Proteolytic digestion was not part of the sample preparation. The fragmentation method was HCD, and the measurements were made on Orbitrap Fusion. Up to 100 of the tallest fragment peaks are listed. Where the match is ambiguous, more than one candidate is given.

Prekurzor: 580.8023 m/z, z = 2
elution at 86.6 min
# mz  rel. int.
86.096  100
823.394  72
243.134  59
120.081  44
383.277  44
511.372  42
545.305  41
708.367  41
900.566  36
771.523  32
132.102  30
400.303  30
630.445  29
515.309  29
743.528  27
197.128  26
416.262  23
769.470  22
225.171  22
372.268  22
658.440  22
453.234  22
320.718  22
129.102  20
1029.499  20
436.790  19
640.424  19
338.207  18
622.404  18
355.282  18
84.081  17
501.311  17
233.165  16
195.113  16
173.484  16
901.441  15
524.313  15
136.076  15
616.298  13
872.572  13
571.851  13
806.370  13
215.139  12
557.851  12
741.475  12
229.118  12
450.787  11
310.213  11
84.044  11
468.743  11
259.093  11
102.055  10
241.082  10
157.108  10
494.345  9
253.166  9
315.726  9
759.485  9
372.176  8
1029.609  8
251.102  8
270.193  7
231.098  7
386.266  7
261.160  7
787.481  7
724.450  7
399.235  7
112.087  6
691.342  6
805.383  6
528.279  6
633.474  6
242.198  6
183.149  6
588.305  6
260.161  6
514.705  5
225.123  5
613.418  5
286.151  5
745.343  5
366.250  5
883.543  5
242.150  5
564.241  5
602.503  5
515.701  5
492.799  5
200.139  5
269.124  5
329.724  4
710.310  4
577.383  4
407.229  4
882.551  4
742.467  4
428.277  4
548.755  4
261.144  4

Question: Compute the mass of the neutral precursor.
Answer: From (m/z − 1.00728) × 2 we get 1159.590 Da.

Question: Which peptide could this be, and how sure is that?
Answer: [Gln->pyro-Glu]-QLIDYERQL 99%

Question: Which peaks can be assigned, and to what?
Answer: a1 = 84.04 | imm. L/I = 86.10 | imm. E = 102.06 | imm. R-NH3 = 112.09 | y1 = 132.10 | imm. Y = 136.08 | a2 = 197.13 | b2 = 225.12 | y2-H2O = 242.15 | y2-NH3 = 243.13 | y2 = 260.16 | a3 = 310.21 | b3 = 338.21 | y3-NH3 = 399.24 | y3 = 416.26 | b4 = 453.23 | y7^2 = 468.74 | y4-NH3 = 528.28 | y4 = 545.31 | DYER internal = 564.24 | a5 = 588.31 | b5 = 616.30 | y5-NH3 = 691.34 | y5 = 708.37 | b6 = 745.34 | y6-H2O = 805.38 | y6-NH3 = 806.37 | y6 = 823.39 | b7 = 901.44 | b8 = 1029.50

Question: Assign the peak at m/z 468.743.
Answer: Peak m/z 468.743 -> y7^2: the last 7 residues (IDYERQL), charge 2+.

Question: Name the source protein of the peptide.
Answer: Dual specificity protein phosphatase 14 (DUSP14, O95147), residues 157 to 165.